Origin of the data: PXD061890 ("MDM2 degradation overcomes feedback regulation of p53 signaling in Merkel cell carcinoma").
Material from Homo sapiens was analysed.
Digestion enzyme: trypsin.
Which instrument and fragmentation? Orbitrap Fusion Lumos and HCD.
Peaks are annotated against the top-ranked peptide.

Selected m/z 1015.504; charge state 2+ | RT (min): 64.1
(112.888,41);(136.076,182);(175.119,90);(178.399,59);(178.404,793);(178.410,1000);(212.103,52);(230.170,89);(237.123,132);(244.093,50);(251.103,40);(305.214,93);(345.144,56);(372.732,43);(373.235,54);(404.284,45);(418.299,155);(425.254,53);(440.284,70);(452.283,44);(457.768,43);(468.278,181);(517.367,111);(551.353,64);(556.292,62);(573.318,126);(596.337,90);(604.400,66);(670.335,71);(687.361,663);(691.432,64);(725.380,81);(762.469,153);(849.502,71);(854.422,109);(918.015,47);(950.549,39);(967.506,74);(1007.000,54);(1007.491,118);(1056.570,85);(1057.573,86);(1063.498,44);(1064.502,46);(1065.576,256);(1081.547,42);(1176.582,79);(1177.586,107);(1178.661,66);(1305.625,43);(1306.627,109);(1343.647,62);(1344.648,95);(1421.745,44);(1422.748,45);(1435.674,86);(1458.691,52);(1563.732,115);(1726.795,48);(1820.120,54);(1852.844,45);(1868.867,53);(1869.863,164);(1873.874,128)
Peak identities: 175.119 [y1 +R] | 573.318 [y5] | 687.361 [y6 +N] | 1063.498 [y9 +NFD] | 1176.582 [y10 +L] | 1305.625 [y11 +E] | 468.278 [b1 +[TMTpro]-Y] | 596.337 [b2 +Q] | 725.380 [b3 +E] | 854.422 [b4 +E] | 967.506 [b5 +L] | 1081.547 [b6 +N] | 1343.647 [b8 +FD] | 556.292 [y5-NH3] | 670.335 [y6-NH3] | 440.284 [a1] | 136.076 [imm Y] | 305.214 [cleaved tag] | 1064.502 [y9 M+1] | 1177.586 [y10 M+1] | 1344.648 [b8 M+1]
Proposed peptide: [TMTpro]-YQEELNFDNPLGMR, probability 0.99
Mods: a TMTpro tag on the N-terminus; Calculated monoisotopic mass: 2028.9900 Da; Intensity explained: 33%; Cleavages seen: 9 of 13; Source protein: Ubiquitin carboxyl-terminal hydrolase 15 (USP15, Q9Y4E8); Residues: 322-335; Precursor neutral mass: 2028.993 Da